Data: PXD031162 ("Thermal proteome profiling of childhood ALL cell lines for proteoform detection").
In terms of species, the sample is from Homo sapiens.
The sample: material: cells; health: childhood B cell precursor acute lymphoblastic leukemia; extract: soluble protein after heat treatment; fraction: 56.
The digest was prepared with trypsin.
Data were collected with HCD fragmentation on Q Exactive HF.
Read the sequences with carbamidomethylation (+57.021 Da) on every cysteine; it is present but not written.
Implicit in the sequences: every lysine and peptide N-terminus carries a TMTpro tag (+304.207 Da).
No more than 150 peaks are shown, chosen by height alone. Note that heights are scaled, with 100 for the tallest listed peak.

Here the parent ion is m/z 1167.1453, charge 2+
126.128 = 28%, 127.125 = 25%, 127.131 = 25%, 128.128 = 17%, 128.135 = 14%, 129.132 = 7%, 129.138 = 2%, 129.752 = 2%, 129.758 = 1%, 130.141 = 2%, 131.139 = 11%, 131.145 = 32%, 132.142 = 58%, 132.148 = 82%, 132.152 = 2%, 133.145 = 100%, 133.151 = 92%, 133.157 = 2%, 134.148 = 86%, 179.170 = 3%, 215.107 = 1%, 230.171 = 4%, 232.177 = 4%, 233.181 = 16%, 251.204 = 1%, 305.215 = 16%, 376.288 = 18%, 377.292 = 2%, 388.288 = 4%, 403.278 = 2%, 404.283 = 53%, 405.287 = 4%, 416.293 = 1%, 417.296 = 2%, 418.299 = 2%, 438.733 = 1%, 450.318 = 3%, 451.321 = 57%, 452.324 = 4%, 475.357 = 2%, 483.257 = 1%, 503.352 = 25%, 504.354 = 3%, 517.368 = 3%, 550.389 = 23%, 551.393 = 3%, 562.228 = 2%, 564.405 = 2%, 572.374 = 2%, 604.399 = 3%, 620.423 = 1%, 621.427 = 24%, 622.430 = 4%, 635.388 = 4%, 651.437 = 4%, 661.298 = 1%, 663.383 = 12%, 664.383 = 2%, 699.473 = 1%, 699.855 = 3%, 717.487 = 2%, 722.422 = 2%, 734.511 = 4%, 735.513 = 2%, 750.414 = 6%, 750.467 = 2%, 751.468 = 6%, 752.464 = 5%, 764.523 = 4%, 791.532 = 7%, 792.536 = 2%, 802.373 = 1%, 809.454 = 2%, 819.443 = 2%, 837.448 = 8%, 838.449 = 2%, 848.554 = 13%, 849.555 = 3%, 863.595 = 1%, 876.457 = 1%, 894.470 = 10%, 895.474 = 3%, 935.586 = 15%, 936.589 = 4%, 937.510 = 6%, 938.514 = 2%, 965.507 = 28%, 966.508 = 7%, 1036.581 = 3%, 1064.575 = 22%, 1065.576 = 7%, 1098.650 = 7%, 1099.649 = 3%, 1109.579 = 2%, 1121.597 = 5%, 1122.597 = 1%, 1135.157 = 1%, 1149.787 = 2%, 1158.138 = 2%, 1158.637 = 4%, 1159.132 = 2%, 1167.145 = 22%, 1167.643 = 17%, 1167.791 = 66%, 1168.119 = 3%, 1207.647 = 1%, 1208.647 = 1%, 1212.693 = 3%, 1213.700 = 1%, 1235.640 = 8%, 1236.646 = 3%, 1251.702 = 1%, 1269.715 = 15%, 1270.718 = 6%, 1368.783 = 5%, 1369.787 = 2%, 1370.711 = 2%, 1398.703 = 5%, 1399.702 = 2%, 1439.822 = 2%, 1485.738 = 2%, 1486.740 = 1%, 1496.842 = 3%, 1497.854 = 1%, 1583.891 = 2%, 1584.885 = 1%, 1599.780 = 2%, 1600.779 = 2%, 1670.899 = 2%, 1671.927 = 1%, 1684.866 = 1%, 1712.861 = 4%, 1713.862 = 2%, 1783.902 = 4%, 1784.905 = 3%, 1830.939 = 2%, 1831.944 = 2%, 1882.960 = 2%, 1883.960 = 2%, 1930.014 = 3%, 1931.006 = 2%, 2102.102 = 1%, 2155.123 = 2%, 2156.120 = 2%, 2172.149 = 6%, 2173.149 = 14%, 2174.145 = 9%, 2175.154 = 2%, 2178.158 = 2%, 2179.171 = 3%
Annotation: y1 +K = 451.321; y2 +V = 550.389; y3 +A = 621.427; y4 +L = 734.511; y5 +G = 791.532; y6 +G = 848.554; y7 +S = 935.586; y8 +Y = 1098.650; y9 +N = 1212.693; y10 +G = 1269.715; y11 +V = 1368.783; y12 +A = 1439.822; y13 +G = 1496.842; y15 +SS = 1670.899; y16 +C = 1830.939; y17 +V = 1930.014; b1 +V = 404.283; b2 +V = 503.352; b3 +C = 663.383; b4 +S = 750.414; b5 +S = 837.448; b6 +G = 894.470; b7 +A = 965.507; b8 +V = 1064.575; b9 +G = 1121.597; b10 +N = 1235.640; b11 +Y = 1398.703; b12 +S = 1485.738; b14 +GG = 1599.780; b15 +L = 1712.861; b16 +A = 1783.902; b17 +V = 1882.960; y3-NH3 = 604.399; y4-NH3 = 717.487; y10-H2O = 1251.702; b5-H2O = 819.443; b6-H2O = 876.457; a1 = 376.288; a2 = 475.357; a3 = 635.388; a4 = 722.422; a5 = 809.454; a7 = 937.510; a8 = 1036.581; a10 = 1207.647; a11 = 1370.711; a15 = 1684.866; p-H2O^2+ = 1158.138; p-NH3^2+ = 1158.637; p^2+ = 1167.145; intact tag = 305.215; tag reporter = 126.128; tag reporter = 127.125; tag reporter = 127.131; tag reporter = 128.128; tag reporter = 128.135; tag reporter = 129.132; tag reporter = 129.138; tag reporter = 130.141; tag reporter = 131.139; tag reporter = 131.145; tag reporter = 132.142; tag reporter = 132.148; tag reporter = 132.152; tag reporter = 133.145; tag reporter = 133.151; tag reporter = 133.157; tag reporter = 134.148; a1 13C = 377.292; b1 13C = 405.287; y1 13C = 452.324; b2 13C = 504.354; y2 13C = 551.393; y3 13C = 622.430; b3 13C = 664.383; y4 13C = 735.513; y5 13C = 792.536; b5 13C = 838.449; y6 13C = 849.555; b6 13C = 895.474; y7 13C = 936.589; a7 13C = 938.514; b7 13C = 966.508; b8 13C = 1065.576; y8 13C = 1099.649; b9 13C = 1122.597; p-NH3^2+ 13C = 1159.132; p^2+ 13C = 1167.643; a10 13C = 1208.647; y9 13C = 1213.700; b10 13C = 1236.646; y10 13C = 1270.718; y11 13C = 1369.787; b11 13C = 1399.702; b12 13C = 1486.740; y13 13C = 1497.854; b14 13C = 1600.779; b15 13C = 1713.862; b16 13C = 1784.905; y16 13C = 1831.944; b17 13C = 1883.960; y17 13C = 1931.006
Call: VVCSSGAVGNYSGGLAVK
Posterior probability: 99%
Molecular formula: C89[13C]14H171N23[15N]4O31S
Monoisotopic mass: 2332.2706 Da
Mass error: +2.3 ppm
Intensity explained: 85%
Bonds covered: 17 of 17
Protein match: Methylated-DNA--protein-cysteine methyltransferase (MGMT, P16455)
Residues: 148-165
Protein's organism: Homo sapiens
Measured neutral mass: 2332.276 Da